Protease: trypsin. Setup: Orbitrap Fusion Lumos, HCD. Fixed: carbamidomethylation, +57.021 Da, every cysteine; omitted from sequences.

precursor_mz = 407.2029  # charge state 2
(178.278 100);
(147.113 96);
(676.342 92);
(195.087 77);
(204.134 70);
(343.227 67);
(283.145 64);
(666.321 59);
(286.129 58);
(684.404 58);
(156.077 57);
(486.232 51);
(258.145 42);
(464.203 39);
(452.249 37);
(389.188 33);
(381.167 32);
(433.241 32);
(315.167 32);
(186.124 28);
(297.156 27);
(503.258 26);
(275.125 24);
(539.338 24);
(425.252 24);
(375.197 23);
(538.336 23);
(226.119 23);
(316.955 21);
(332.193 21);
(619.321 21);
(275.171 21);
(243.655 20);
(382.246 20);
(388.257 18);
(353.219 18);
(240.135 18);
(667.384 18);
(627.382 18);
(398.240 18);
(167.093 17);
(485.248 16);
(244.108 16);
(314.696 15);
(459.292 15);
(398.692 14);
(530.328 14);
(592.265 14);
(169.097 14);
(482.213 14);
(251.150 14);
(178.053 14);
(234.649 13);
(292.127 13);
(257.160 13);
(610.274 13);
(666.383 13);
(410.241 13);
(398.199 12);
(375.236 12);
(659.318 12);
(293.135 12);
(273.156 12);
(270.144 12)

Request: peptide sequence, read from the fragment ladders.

Precursor m/z = 407.2029, charge = 2+, neutral mass = 812.391 Da.

From a start of water plus a proton (19.018), the y ions read from the C-terminal end:
y1 147.113: +128.095 = K
y2 204.134: +57.021 = G
y3 332.193: +128.059 = Q
y4 433.241: +101.048 = T
y5 619.321: +186.080 = W
y6 676.342: +57.021 = G
Mass difference, last y ion to MH+: 137.06 = H

In the b series, reading runs from the N-terminus and begins at a proton (1.007):
b2 195.087: +194.080 = a gap (could be G + H, in either order)
b3 381.167: +186.080 = W
b4 482.213: +101.046 = T
b5 610.274: +128.061 = Q
From the last b ion up to MH+ less water: 185.11 = a gap (could be G + K, in either order)

HGWTQGK matches; calculated mass 812.393 Da.

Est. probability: 0.99
Fragment matches: 147.113 = y1, 676.342 = y6, 195.087 = b2, 204.134 = y2, 464.203 = b4-H2O, 381.167 = b3, 433.241 = y4, 315.167 = y3-NH3, 332.193 = y3, 619.321 = y5, 167.093 = a2, 398.692 = precursor-NH3++, 592.265 = b5-H2O, 482.213 = b4, 610.274 = b5, 398.199 = precursor-H2O++, 659.318 = y6-NH3
Likely interfering peptide: KGPAAIQK, 2+, precursor 406.75. Ions: 186.124 = b2, 275.171 = y2, 388.257 = y3, 425.252 = b5, 459.292 = y4, 530.328 = y5, 538.336 = b6, 627.382 = y6, 684.404 = y7